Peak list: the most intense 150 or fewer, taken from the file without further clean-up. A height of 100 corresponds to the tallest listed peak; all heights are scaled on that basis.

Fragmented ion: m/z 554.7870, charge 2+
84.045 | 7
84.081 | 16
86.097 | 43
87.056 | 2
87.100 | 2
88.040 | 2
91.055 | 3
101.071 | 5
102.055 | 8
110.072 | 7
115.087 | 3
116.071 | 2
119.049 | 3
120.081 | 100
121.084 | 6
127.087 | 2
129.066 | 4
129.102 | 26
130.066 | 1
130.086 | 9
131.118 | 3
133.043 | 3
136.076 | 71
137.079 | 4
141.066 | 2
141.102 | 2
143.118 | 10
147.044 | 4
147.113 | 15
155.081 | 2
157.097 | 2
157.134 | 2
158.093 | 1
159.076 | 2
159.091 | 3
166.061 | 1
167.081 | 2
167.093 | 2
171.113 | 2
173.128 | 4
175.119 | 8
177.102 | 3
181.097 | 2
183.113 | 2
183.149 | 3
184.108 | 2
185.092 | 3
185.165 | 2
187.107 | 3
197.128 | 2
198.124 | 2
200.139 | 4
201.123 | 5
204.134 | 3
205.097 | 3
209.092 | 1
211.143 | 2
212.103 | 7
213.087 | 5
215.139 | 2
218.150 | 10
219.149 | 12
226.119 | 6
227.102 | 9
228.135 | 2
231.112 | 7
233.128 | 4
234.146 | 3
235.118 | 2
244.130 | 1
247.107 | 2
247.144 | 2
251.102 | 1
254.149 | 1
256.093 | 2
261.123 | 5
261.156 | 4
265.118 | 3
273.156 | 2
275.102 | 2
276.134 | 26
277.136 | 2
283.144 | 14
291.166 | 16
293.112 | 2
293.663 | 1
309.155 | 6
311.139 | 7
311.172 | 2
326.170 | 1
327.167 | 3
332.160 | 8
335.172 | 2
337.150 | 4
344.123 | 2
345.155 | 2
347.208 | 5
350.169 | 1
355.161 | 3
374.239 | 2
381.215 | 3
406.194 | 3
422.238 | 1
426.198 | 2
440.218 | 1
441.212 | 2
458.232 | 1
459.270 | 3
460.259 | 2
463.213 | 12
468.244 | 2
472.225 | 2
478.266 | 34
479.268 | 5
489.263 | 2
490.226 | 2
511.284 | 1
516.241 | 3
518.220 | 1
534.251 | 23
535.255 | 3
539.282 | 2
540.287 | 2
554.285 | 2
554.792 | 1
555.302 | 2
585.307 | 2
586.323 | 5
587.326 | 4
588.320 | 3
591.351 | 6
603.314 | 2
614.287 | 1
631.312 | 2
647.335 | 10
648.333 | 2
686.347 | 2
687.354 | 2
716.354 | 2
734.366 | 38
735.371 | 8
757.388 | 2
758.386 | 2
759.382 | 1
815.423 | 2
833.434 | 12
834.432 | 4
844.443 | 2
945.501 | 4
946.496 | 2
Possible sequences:
* AGFVSIAGDGSK (0.99)
Modified residues: none
Theoretical neutral mass: 1107.5560 Da
Intensity explained: 49%
Bond coverage: 10 of 11
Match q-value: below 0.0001
Protein match: Uncharacterized protein (PHATRDRAFT_46243, B7G0K2)
Position in protein: 479-490
Protein's organism: Phaeodactylum tricornutum
Annotated peaks: [(84.081, "imm(K-NH3)"), (86.097, "imm(L/I)"), (87.100, "imm(L/I) isotope"), (88.040, "imm(D)"), (101.071, "a2"), (120.081, "imm(F)"), (121.084, "imm(F) isotope"), (129.066, "b2"), (129.102, "y1-H2O"), (130.086, "y1-NH3"), (147.113, "y1"), (173.128, "internal SI-CO"), (177.102, "internal GF-CO"), (183.113, "internal SI-H2O"), (187.107, "internal VS"), (201.123, "internal SI"), (205.097, "internal GF"), (219.149, "internal FV-CO"), (234.146, "y2"), (247.144, "internal FV"), (273.156, "y3-H2O"), (276.134, "b3"), (277.136, "b3 isotope"), (291.166, "y3"), (406.194, "y4"), (463.213, "y5"), (516.241, "y6-H2O"), (534.251, "y6"), (535.255, "y6 isotope"), (647.335, "y7"), (648.333, "y7 isotope"), (716.354, "y8-H2O"), (734.366, "y8"), (735.371, "y8 isotope"), (815.423, "y9-H2O"), (833.434, "y9"), (834.432, "y9 isotope")]

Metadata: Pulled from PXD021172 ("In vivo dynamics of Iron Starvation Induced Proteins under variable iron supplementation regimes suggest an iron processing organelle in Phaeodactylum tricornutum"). The sample originates from Phaeodactylum tricornutum. Sample details: material: cells. Protein digestion was performed with trypsin. The data come from Q Exactive Plus.